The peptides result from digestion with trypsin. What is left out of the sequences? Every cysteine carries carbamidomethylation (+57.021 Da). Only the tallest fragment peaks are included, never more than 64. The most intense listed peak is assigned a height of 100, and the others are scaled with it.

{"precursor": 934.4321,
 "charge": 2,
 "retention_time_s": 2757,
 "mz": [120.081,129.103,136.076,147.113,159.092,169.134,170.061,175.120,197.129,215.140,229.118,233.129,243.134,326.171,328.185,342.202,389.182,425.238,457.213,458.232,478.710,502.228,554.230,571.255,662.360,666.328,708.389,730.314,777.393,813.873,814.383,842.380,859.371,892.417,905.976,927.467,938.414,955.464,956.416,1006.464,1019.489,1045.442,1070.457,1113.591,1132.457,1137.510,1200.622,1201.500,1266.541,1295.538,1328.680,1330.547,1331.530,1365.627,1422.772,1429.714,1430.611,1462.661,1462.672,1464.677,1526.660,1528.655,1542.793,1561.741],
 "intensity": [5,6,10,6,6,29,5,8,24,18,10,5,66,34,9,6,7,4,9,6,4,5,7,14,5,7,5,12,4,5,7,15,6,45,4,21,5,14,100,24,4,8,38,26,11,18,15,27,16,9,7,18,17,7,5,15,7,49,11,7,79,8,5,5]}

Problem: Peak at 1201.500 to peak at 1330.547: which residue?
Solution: The two peaks differ by 129.047; this matches glutamate (E), residue mass 129.043.

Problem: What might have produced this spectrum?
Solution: LEVPVEMNPEGYM(+15.99)TSR, high

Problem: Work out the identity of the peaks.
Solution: 175.120 = y1, 730.314 = y6, 859.371 = y7, 956.416 = y8, 478.710 = y8^2+, 1070.457 = y9, 1201.500 = y10, 1330.547 = y11, 1526.660 = y13, 243.134 = b2, 342.202 = b3, 892.417 = y8-CH4SO, 938.414 = y8-H2O, 1006.464 = y9-CH4SO, 1266.541 = y11-CH4SO, 1462.661 = y13-CH4SO, 1561.741 = y14-CH4SO, 215.140 = a2, 326.171 = internal EVP, 425.238 = internal EVPV, 457.213 = internal PVEM, 571.255 = internal PVEMN, 136.076 = immonium Y
Apparently also in the isolation window: TREDGPWIPYQYYSGSCENTYSK (3+), giving 147.113 = y1, 502.228 = b4, 842.380 = b7, 955.464 = b8, 1132.457 = y10